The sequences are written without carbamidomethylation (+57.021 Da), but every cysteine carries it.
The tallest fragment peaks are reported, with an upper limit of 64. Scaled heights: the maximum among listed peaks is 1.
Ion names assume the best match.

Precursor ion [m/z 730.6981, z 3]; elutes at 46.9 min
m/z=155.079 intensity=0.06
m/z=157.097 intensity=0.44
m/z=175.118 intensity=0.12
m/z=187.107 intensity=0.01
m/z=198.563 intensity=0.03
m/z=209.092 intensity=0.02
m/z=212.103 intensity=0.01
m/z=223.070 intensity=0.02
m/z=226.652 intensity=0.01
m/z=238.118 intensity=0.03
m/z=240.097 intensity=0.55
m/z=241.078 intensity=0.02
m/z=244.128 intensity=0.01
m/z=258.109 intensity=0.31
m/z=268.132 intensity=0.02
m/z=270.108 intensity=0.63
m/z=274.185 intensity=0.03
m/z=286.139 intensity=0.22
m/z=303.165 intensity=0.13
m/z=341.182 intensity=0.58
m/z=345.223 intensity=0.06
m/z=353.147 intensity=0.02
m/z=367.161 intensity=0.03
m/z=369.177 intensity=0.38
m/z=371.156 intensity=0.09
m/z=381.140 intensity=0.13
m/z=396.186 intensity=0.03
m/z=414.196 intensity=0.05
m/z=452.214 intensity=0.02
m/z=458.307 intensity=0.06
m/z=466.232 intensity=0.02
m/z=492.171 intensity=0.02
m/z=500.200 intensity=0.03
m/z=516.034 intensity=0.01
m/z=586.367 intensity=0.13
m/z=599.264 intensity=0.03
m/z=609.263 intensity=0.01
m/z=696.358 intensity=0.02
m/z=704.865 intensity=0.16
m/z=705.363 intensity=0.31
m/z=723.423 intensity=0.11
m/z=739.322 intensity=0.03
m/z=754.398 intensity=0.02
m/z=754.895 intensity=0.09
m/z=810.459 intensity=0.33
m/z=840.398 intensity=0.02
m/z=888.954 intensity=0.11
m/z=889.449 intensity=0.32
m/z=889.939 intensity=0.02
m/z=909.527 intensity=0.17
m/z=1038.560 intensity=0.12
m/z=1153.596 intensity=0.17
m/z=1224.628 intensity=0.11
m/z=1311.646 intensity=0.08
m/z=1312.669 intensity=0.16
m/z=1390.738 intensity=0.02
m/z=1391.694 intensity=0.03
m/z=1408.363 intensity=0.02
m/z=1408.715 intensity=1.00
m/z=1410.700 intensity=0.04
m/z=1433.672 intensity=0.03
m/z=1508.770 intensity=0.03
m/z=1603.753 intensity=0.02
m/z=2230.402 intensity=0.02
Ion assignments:
m/z 175.118: y1
m/z 274.185: y2
m/z 345.223: y3
m/z 458.307: y4
m/z 586.367: y5
m/z 723.423: y6
m/z 810.459: y7
m/z 909.527: y8
m/z 1038.560: y9
m/z 1153.596: y10
m/z 1224.628: y11
m/z 1311.646: y12
m/z 1408.715: y13
m/z 704.865: y13^2+
m/z 754.398: y14^2+
m/z 888.954: y17^2+
m/z 157.097: b2
m/z 286.139: b3
m/z 414.196: b4
m/z 1391.694: y13-NH3
m/z 696.358: y13-NH3^2+
m/z 268.132: b3-H2O
m/z 396.186: b4-H2O
m/z 187.107: int VS
m/z 240.097: int EQ-H2O
m/z 258.109: int EQ
m/z 270.108: int PGD
m/z 369.177: int PGDV
m/z 371.156: int PSAD
m/z 466.232: int PGDVP
m/z 500.200: int PSADE
m/z 599.264: int PSADEV
Peptide call: GVEQPGDVPSADEVSHQLAVR 99%
Mods: none | Molecular formula: C92H148N28O34 | Calculated mass: 2189.0713 Da | Error: +0.5 ppm | Matched intensity: 71% | Bond coverage: 17 of 20 | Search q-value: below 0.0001 | From protein: Uncharacterized protein (SMACR_08088, A0A8S8ZSH8)

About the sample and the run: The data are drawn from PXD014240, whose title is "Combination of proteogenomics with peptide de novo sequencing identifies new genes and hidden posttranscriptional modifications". The sample under study is from Sordaria macrospora. Sample conditions: strain: R19027 (wild type); genotype: wild type; genome: PRJNA391581; material: mycelium; time: 7 days; medium: BMM liquid medium; method: trypsin digestion, pH 8. Protease for the digest: trypsin.